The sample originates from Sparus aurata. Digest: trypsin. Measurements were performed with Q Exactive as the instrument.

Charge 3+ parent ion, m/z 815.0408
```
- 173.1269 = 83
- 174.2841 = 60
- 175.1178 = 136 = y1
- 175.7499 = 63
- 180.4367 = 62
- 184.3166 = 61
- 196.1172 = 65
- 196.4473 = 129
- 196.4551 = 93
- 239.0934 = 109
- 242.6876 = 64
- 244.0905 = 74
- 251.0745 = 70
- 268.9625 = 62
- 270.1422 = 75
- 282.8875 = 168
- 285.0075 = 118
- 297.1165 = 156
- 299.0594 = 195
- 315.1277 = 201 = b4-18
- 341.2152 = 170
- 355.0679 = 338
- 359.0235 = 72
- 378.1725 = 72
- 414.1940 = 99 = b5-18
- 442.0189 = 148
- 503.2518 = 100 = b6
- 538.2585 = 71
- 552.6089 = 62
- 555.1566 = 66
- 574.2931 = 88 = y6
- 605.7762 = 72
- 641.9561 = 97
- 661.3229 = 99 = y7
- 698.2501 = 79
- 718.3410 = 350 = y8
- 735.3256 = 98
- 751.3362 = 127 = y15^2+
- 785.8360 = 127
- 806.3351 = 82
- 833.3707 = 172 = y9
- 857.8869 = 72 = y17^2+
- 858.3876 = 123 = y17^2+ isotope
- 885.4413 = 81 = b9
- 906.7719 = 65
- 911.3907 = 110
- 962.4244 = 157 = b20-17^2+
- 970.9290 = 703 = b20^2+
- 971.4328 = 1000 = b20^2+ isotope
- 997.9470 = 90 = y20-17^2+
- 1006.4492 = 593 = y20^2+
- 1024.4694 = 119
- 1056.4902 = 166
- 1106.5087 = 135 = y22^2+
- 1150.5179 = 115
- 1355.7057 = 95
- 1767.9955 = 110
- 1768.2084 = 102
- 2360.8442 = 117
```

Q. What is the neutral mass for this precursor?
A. 2442.101 Da, calculated as (m/z − 1.00728) × 3.

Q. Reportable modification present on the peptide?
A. No modification to report.

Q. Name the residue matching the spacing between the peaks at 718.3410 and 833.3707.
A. The gap amounts to 115.0297; the matching residue is aspartate (D) at residue mass 115.0269.

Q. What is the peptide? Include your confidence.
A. GSSTVAPERGPQADEQDGSAEAGAR [99%]

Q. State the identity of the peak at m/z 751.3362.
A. m/z 751.3362 = y15^2+; the last 15 residues (PQADEQDGSAEAGAR), charge 2+.